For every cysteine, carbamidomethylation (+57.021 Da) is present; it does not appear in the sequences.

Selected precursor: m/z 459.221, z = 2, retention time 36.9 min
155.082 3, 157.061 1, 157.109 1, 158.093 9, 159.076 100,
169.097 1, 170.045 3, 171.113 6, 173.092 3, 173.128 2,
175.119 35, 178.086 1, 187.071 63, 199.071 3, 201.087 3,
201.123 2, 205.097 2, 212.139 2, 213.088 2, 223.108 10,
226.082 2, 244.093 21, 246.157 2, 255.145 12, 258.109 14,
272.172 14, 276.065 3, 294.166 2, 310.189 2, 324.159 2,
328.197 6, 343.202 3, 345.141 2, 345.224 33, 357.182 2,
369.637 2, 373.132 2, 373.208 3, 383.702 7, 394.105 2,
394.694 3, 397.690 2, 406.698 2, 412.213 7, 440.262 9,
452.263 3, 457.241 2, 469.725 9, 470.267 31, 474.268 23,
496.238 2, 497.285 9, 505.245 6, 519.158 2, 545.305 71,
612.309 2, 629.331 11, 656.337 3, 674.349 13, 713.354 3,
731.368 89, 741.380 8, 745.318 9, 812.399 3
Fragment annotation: y1 +R = 175.119, y3 +GI = 345.224, y4 +E = 474.268, y5 +A = 545.305, y6 +E = 674.349, y7 +G = 731.368, b2 +DA = 187.071, b3 +G = 244.093, b4 +E = 373.132, y1-H2O = 157.109, y1-NH3 = 158.093, y3-NH3 = 328.197, y4-NH3 = 457.241, y6-H2O = 656.337, y7-H2O = 713.354, y7-H2O++ = 357.182, b3-H2O = 226.082, a2 = 159.076, a4 = 345.141, int(GI) = 171.113, int(EA-CO) = 173.092, int(EA) = 201.087, int(AGE) = 258.109
Interpretation: DAGEAEGIR (near certain)
Modifications: none
Backbone bonds with an ion: 6 of 8
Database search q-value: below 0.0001
Species: Ruegeria pomeroyi

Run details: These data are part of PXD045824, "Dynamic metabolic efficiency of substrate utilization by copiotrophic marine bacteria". The study covers Alteromonas macleodii and Ruegeria pomeroyi DSS-3. Conditions of this sample: strain: DSS-3; material: cells; medium: acetate. Cleavage enzyme: trypsin. Instrument of acquisition: Orbitrap Fusion.